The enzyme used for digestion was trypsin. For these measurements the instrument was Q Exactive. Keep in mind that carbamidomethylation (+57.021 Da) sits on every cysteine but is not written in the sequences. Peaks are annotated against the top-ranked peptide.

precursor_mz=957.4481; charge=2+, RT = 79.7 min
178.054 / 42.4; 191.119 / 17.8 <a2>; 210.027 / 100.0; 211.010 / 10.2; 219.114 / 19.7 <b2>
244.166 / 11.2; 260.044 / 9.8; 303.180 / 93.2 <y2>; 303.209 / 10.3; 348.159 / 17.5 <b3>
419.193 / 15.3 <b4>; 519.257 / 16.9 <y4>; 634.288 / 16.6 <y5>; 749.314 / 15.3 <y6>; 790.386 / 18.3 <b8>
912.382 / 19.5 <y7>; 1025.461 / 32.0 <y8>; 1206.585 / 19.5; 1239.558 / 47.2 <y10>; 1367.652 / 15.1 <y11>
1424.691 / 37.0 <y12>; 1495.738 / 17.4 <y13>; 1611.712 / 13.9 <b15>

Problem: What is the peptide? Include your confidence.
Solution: AFEAAGKDVLYDDTDQR
Probability: 99%

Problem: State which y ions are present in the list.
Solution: y2, y4, y5, y6, y7, y8, y10, y11, y12 and y13.

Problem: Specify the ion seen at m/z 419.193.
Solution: The signal at m/z 419.193 is annotated b4: the first 4 residues (AFEA), charge 1+.

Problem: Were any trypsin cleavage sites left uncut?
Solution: 1; cleavage was missed after K7.

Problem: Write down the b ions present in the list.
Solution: b2, b3, b4, b8 and b15.